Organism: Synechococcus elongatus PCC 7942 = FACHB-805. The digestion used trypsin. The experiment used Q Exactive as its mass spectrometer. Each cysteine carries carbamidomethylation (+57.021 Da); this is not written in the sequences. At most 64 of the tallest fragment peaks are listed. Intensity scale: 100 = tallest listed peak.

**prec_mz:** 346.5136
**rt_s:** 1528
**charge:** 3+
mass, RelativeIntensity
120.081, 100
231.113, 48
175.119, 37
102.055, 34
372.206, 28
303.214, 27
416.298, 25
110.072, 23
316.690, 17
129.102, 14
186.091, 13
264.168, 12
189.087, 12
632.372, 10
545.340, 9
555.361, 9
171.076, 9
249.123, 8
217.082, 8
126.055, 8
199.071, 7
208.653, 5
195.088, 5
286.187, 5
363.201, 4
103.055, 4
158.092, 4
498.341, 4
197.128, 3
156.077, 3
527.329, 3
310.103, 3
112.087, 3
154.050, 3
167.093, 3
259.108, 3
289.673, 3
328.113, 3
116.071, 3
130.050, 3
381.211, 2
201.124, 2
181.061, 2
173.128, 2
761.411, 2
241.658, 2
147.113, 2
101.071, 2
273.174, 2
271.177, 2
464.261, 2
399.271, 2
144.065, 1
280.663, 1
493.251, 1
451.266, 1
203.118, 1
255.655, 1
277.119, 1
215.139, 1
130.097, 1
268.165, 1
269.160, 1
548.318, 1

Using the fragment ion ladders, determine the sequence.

Precursor (3+) at m/z 346.5136: neutral mass 1036.519 Da.

For the y series, read from the C-terminus and start from water plus a proton (19.018):
y1 175.119: +156.101 = R
y2 303.214: +128.095 = K
y3 416.298: +113.084 = L/I
y4 545.340: +129.042 = E
y5 632.372: +87.032 = S
y6 761.411: +129.039 = E
The last y ion falls 276.12 short of MH+, which corresponds to perhaps E + F (order unknown)

Putting the steps together: [gap 276.12]ESELKR. This is not a full sequence. L is written for L/I.

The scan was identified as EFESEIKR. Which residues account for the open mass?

EF accounts for the 276.12 gap (calc. 276.111).
Whole peptide: calculated 1036.519 Da, measured 1036.519.

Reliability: 99%
What each peak is:
- 102.055: a1
- 112.087: immonium R-17
- 120.081: immonium F
- 158.092: y1-17
- 175.119: y1
- 189.087: internal ES-28
- 199.071: internal ES-18
- 208.653: y3^2+
- 217.082: internal ES
- 249.123: a2
- 259.108: b2-18
- 264.168: y4-18^2+
- 273.174: y4^2+
- 277.119: b2
- 286.187: y2-17
- 303.214: y2
- 316.690: y5^2+
- 372.206: y6-18^2+
- 381.211: y6^2+
- 399.271: y3-17
- 416.298: y3
- 527.329: y4-18
- 545.340: y4
- 632.372: y5
- 761.411: y6